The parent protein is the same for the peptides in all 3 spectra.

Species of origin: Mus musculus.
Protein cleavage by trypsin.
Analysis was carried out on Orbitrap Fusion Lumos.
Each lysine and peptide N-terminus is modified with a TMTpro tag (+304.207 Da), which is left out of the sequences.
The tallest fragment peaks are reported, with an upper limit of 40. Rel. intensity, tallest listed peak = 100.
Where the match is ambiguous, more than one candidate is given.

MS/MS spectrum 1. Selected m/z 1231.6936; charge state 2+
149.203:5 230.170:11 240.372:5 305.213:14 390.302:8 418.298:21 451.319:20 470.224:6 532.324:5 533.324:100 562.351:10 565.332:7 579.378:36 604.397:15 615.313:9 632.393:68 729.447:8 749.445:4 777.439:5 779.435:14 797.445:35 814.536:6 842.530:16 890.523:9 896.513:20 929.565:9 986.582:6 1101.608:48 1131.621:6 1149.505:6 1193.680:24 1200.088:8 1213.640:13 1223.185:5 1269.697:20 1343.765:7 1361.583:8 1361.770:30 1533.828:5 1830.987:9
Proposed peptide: LDVPISGDPAPTVVW(+31.99)QK
How sure: fairly confident, 90%
Peak labels: [(305.21, "whole tag"), (390.30, "a1"), (418.30, "b1"), (451.32, "y1"), (470.22, "internal PISGD"), (533.32, "b2"), (562.35, "y2-NH3"), (565.33, "internal PAPTVV"), (579.38, "y2"), (604.40, "a3"), (615.31, "internal PTVVW(+31.99)"), (632.39, "b3"), (729.45, "b4"), (779.44, "y3-H2O"), (797.45, "y3"), (814.54, "a5"), (842.53, "b5"), (896.51, "y4"), (929.57, "b6"), (986.58, "b7"), (1101.61, "b8"), (1193.68, "y7"), (1223.19, "parent-NH3++"), (1269.70, "b10"), (1343.77, "y9-H2O"), (1361.77, "y9"), (1533.83, "y11"), (1830.99, "y14")]

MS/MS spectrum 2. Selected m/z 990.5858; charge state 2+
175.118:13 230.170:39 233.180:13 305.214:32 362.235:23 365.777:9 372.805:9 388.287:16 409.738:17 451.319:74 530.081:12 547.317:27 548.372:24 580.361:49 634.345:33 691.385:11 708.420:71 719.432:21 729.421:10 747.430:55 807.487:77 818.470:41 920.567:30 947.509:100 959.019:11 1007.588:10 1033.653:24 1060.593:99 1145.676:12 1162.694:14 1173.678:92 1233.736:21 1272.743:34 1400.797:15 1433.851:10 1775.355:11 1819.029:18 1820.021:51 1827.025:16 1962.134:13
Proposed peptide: GGQSLAELIVQEK
How sure: confident, 99%
Peak labels: [(305.21, "whole tag"), (362.24, "b1"), (451.32, "y1"), (547.32, "b3"), (580.36, "y2"), (634.35, "b4"), (708.42, "y3"), (719.43, "a5"), (729.42, "b5-H2O"), (747.43, "b5"), (807.49, "y4"), (818.47, "b6"), (920.57, "y5"), (947.51, "b7"), (1033.65, "y6"), (1060.59, "b8"), (1145.68, "y7-NH3"), (1162.69, "y7"), (1173.68, "b9"), (1233.74, "y8"), (1272.74, "b10"), (1400.80, "b11"), (1433.85, "y10")]

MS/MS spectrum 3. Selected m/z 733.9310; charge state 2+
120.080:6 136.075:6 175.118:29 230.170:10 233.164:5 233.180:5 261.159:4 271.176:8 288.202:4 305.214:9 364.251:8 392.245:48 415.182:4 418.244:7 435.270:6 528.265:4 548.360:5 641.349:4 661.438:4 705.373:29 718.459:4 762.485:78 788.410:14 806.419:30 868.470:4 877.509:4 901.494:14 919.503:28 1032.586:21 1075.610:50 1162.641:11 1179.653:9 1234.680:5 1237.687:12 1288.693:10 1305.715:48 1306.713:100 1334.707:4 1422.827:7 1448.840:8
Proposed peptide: SPTDTILFIR
How sure: confident, 99%
Peak labels: [(120.08, "immonium F"), (175.12, "y1"), (233.16, "internal LF-CO"), (261.16, "internal LF"), (271.18, "y2-NH3"), (288.20, "y2"), (305.21, "whole tag"), (364.25, "a1"), (392.25, "b1"), (415.18, "internal PTDT"), (418.24, "y3-NH3"), (435.27, "y3"), (528.27, "internal PTDTI"), (641.35, "internal PTDTIL"), (661.44, "y5"), (705.37, "b4"), (762.49, "y6"), (788.41, "b5-H2O"), (806.42, "b5"), (877.51, "y7"), (901.49, "b6-H2O"), (919.50, "b6"), (1032.59, "b7"), (1075.61, "y9"), (1179.65, "b8")]

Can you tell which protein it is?
Myosin-binding protein C, cardiac-type (Mybpc3, O70468).

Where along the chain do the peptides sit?
GGQSLAELIVQEK (527-539), LDVPISGDPAPTVVWQK (665-681), SPTDTILFIR (1020-1029).

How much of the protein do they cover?
Out of 1270 residues, 40; that is 3%.